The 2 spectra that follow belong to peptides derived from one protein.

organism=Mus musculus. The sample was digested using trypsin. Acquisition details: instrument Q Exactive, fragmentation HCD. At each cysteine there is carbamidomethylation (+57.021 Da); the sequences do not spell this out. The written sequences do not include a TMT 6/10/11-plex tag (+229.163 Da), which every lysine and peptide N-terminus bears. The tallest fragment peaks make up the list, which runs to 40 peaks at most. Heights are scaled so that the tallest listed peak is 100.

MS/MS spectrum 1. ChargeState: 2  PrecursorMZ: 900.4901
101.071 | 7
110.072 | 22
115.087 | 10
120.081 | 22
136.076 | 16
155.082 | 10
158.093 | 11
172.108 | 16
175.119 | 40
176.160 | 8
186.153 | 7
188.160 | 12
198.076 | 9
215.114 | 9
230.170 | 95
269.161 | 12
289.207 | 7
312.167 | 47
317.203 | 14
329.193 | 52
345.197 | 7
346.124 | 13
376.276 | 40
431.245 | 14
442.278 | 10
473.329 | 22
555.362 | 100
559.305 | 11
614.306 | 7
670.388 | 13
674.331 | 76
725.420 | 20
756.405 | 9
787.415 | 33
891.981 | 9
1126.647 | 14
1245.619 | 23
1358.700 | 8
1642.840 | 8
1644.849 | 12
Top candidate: SNQDLITEN[Deamidated]LLPGR [near certain, 99%]
Peak assignments: 101.07 Q immonium, 155.08 int. PG, 158.09 y1-17, 175.12 y1, 215.11 y2-17, 230.17 cleaved tag, 289.21 a1, 312.17 y3-17, 317.20 b1, 329.19 y3, 346.12 int. TEN[Deamidated], 431.25 b2, 442.28 y4, 555.36 y5, 559.31 b3, 670.39 y6, 674.33 b4, 787.42 b5, 891.98 parent-17(2+), 1126.65 y10, 1245.62 b9, 1358.70 b10

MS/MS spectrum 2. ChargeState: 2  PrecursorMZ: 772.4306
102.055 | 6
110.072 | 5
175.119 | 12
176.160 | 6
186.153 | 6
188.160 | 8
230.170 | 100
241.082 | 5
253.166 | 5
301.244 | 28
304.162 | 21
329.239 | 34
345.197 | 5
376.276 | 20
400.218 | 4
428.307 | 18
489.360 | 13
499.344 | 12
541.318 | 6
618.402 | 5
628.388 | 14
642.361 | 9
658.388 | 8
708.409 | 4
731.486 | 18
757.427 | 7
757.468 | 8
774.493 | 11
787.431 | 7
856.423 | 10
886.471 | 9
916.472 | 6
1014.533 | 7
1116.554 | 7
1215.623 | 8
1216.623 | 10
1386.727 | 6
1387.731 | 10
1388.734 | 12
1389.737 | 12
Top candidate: VVAEEEQLRLE [near certain, 99%]
Peak assignments: 102.06 E immonium, 230.17 cleaved tag, 301.24 a1, 329.24 b1, 400.22 y3-17, 428.31 b2, 499.34 b3, 628.39 b4, 642.36 b9(2+), 658.39 y5, 757.43 b5, 787.43 y6, 886.47 b6, 916.47 y7, 1014.53 b7, 1116.55 y9, 1215.62 y10, 1216.62 y10 M+1

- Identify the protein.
  Ryanodine receptor 1 (Ryr1, E9PZQ0).